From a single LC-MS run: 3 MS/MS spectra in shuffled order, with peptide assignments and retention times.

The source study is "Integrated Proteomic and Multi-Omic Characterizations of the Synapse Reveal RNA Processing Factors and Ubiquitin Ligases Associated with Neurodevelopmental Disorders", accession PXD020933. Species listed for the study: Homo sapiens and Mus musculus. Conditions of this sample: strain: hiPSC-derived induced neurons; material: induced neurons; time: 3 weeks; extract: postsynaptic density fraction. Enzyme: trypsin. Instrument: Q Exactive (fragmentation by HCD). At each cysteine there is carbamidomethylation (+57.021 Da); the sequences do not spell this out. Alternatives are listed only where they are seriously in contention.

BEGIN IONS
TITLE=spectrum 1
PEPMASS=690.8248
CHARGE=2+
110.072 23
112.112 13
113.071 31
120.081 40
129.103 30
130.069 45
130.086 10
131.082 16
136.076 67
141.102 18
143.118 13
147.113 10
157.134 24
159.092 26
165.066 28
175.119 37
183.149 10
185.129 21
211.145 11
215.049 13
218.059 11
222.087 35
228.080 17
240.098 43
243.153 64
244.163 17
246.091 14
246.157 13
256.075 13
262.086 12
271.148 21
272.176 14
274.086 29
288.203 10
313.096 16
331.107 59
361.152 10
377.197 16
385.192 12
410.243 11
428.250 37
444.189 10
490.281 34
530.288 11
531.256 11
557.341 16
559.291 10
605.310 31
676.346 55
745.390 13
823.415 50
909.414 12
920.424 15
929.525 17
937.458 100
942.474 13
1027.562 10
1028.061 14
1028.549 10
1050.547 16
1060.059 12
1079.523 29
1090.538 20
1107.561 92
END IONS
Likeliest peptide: (+42.01)-ACGLNFADLMAR (85%) or another sequence or form (15%)
What each peak is: {"y8+": 937.46, "y10+": 1107.56, "b3+": 331.11, "y6+": 676.35, "y7+": 823.42, "immonium F": 120.08, "y1+": 175.12, "y4+": 490.28, "y5+": 605.31, "b2+": 274.09, "y10-NH3+": 1090.54, "b3-H2O+": 313.10, "y9+": 1050.55, "y3+": 377.20, "y8-NH3+": 920.42, "a2+": 246.09, "y2+": 246.16, "b2-H2O+": 256.08, "int. CG": 218.06, "b4+": 444.19}
tR = 82.5 min

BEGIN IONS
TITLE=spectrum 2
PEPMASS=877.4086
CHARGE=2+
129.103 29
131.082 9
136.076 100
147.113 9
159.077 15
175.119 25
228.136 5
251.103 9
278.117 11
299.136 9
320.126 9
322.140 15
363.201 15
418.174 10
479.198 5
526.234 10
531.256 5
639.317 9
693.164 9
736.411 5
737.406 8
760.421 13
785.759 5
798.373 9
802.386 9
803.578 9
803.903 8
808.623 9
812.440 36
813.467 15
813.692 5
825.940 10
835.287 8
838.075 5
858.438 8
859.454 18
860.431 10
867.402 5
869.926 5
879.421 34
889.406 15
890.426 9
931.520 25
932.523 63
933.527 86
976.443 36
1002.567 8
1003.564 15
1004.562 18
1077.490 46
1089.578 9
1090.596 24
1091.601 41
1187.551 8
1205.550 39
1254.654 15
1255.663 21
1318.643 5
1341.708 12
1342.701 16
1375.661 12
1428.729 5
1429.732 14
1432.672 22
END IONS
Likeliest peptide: SAYGGLQTSSYLM(+31.99)STR (90%)
What each peak is: {"immonium Y": 136.08, "y9+": 1077.49, "y10+": 1205.55, "y8+": 976.44, "y1+": 175.12, "y13+": 1432.67, "b3+": 322.14, "y7+": 889.41, "b2+": 159.08, "y3+": 363.20, "y12+": 1375.66, "int. YGG": 278.12, "b5-H2O+": 418.17, "y4+": 526.23, "y14++": 798.37, "y6+": 802.39, "y5+": 639.32, "a2+": 131.08, "y10-H2O+": 1187.55, "int. GGL": 228.14, "y11+": 1318.64, "b6-H2O+": 531.26}
tR = 50.7 min

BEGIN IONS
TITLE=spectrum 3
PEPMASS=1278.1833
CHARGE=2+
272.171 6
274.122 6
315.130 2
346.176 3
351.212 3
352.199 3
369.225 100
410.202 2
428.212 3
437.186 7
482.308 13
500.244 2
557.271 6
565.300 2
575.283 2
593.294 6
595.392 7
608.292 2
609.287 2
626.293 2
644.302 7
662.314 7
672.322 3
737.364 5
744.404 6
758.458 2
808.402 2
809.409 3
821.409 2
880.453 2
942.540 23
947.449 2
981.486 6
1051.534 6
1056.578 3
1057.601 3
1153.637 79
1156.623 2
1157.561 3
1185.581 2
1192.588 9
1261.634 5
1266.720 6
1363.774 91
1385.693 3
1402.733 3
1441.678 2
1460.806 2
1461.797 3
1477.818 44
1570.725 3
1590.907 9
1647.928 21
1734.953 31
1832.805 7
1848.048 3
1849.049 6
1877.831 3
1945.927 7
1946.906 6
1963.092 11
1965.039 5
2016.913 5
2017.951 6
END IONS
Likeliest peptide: FSTSGLS(+27.99)ISGLNPLPNPSYLLPPR (85%) or another sequence or form (15%)
What each peak is: {"y3+": 369.23, "y12+": 1363.77, "y10+": 1153.64, "y13+": 1477.82, "y16+": 1734.95, "y8+": 942.54, "y15+": 1647.93, "y4+": 482.31, "y18+": 1963.09, "y14+": 1590.91, "b12+": 1192.59, "y5+": 595.39, "y11+": 1266.72, "y17+ iso1": 1849.05, "b6+": 593.29, "y2+": 272.17, "b14+": 1402.73, "y3-H2O+": 351.21, "y13-NH3+ iso1": 1461.80, "y17+": 1848.05, "b14-NH3+": 1385.69, "y9+": 1056.58, "y3-NH3+": 352.20, "a6+": 565.30, "y13-NH3+": 1460.81, "b8+": 821.41, "b10-H2O+": 947.45, "y6+": 758.46, "b6-H2O+": 575.28}
tR = 96.3 min